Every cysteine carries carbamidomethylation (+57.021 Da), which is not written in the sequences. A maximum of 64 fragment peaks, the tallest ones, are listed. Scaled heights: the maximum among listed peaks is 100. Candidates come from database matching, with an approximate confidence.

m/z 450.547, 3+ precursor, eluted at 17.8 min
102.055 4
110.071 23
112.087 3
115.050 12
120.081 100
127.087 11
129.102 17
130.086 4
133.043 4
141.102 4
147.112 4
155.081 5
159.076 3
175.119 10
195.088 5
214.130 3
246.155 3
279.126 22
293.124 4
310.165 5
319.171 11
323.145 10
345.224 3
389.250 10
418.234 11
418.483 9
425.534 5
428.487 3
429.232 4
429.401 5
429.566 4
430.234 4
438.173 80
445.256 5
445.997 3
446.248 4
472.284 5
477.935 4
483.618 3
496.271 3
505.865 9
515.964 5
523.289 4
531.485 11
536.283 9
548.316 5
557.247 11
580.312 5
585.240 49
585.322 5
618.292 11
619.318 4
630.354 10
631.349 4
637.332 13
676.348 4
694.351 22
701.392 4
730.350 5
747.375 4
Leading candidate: HGQDFAGTM(ox)K(gg)K [high, 99%]
Mods: oxidation on M9 and a diglycine remnant of ubiquitin on K10 | Chemical formula: C56H88N18O19S | Bond coverage: 9 of 10 | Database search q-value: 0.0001 | Protein: Proto-oncogene vav (Vav1, P27870) | Species: Mus musculus | Observed mass: 1348.619 Da
Fragment annotation:
m/z 110.07: immonium H
m/z 120.08: immonium F
m/z 129.10: y1-H2O
m/z 130.09: y1-NH3
m/z 147.11: y1
m/z 159.08: internal GT
m/z 195.09: b2
m/z 293.12: b5²⁺
m/z 310.17: y4-H2O²⁺
m/z 319.17: y4²⁺
m/z 323.15: b3
m/z 389.25: y2
m/z 438.17: b4
m/z 472.28: y3-CH4SO
m/z 536.28: y3
m/z 557.25: a5
m/z 585.24: b5
m/z 619.32: y4-H2O
m/z 630.35: y5-CH4SO
m/z 637.33: y4
m/z 676.35: y5-H2O
m/z 694.35: y5
m/z 701.39: y6-CH4SO
m/z 747.38: y6-H2O

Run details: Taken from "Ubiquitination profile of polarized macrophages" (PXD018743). Sample origin: Mus musculus. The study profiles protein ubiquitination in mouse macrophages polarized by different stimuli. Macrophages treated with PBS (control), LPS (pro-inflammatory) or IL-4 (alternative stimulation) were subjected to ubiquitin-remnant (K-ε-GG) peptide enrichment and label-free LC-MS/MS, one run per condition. Conditions of this sample: material: macrophages; treatment: lipopolysaccharide; extract: K-ε-GG ubiquitin remnant peptide enrichment. Digest: trypsin. Instrument: Q Exactive (fragmentation by HCD).